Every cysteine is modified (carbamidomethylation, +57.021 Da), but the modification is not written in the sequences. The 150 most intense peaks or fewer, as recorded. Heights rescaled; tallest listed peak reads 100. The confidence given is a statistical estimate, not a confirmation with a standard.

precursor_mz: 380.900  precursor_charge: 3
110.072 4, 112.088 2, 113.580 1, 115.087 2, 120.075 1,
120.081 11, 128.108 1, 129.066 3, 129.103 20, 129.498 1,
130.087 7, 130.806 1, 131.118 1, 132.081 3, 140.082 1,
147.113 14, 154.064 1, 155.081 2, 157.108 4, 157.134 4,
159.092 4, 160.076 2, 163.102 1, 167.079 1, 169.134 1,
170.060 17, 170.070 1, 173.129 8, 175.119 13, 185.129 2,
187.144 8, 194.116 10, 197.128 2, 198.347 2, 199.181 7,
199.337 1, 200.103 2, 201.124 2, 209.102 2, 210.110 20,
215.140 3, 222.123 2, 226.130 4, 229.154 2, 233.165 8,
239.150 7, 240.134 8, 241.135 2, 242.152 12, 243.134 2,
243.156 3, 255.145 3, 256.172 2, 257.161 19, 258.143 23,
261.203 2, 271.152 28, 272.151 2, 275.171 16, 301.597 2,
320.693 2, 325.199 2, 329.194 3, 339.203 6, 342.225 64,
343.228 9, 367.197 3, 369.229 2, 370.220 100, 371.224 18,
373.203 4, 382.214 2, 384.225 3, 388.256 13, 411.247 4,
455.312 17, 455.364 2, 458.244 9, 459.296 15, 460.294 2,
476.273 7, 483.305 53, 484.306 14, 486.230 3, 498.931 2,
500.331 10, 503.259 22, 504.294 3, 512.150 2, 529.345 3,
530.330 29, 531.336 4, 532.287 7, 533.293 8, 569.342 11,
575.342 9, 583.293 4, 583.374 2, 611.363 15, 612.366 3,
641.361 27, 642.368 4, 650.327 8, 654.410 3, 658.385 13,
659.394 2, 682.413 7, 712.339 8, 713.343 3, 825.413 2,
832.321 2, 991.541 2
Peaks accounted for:
* 112.088 = immonium R-NH3
* 129.103 = y1-H2O
* 130.087 = y1-NH3
* 147.113 = y1
* 157.134 = int(AI-CO)
* 185.129 = int(AI)
* 200.103 = int(QA)
* 242.152 = b4²⁺
* 257.161 = y2-H2O
* 258.143 = y2-NH3
* 271.152 = b2
* 275.171 = y2
* 342.225 = a3
* 343.228 = a3 M+1
* 370.220 = b3
* 371.224 = b3 M+1
* 384.225 = int(LQAA)
* 388.256 = y3
* 455.312 = a4
* 459.296 = y4
* 483.305 = b4
* 484.306 = b4 M+1
* 530.330 = y5
* 531.336 = y5 M+1
* 611.363 = b5
* 612.366 = b5 M+1
* 641.361 = y6-NH3
* 642.368 = y6-NH3 M+1
* 658.385 = y6
* 659.394 = y6 M+1
Shortlist:
#1 RNVLQAAIQK (0.99)
Modified residues: none
Calculated monoisotopic mass: 1139.6775 Da
Explained intensity: 60%
Residues the ladder does not order: R1-N2

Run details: Species sampled: Homo sapiens. The technique used to fragment the peptides was HCD.